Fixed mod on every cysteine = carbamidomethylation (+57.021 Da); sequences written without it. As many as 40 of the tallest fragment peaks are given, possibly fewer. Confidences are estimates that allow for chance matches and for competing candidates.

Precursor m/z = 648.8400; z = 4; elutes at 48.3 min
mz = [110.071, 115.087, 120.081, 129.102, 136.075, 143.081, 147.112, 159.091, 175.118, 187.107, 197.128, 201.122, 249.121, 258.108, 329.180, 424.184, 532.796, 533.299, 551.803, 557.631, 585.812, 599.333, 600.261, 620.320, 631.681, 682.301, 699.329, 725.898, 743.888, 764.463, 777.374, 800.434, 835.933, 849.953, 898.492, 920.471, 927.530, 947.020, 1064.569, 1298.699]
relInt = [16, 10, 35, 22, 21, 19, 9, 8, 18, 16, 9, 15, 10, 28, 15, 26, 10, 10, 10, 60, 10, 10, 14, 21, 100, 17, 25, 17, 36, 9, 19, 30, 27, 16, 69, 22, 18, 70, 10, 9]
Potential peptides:
1. AADVENVPPVISTPHHYLISIYR picked at isotope +1 80%
2. AADVEN[Deamidated]VPPVISTPHHYLISIYR 5%
A deamidated peptide is hard to tell from a heavier isotope of the unmodified one.
From protein: AP-3 complex subunit mu-1 (AP3M1, Q9Y2T2)
Protein positions: 39-61
Species: Homo sapiens
Neutral mass: 2591.331 Da (M+1 peak)
Matched peaks (best match): 631.681: y16+++ | 947.020: y16++ | 898.492: y15++ | 743.888: y12++ | 800.434: y13++ | 258.108: b3+ | 699.329: b7+ | 136.075: imm Y | 143.081: b2+ | 927.530: y7+ | 175.118: y1+ | 682.301: b7-NH3+ | 110.071: imm H | 201.122: IS internal | 600.261: b6+ | 533.299: y8++ isotope | 532.796: y8++ | 599.333: y15+++ | 115.087: a2+ | 764.463: y6+ | 197.128: VP internal | 1298.699: y10+

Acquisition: Organism: Homo sapiens. Enzymatic digestion was performed using trypsin. Spectra were acquired by HCD fragmentation.